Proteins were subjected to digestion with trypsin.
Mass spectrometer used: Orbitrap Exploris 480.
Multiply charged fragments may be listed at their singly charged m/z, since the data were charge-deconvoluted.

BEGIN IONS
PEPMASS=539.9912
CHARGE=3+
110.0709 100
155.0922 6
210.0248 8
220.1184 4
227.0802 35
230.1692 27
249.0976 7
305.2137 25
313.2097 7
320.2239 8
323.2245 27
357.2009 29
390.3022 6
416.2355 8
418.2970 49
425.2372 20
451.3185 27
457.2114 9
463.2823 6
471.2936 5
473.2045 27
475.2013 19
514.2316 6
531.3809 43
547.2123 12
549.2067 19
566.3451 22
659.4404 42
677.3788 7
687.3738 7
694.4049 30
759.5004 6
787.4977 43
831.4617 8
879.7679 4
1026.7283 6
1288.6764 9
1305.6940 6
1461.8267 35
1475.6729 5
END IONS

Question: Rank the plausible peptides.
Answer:
* [+304.2071]-LIQQHQDK[+304.2071] | 99%

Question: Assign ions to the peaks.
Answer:
mz,ion
110.0709,Imm-H
305.2137,tag ion
390.3022,a1
416.2355,y4++
418.2970,b1
451.3185,y1
531.3809,b2
566.3451,y2
659.4404,b3
677.3788,y3-NH3
694.4049,y3
759.5004,a4
787.4977,b4
831.4617,y4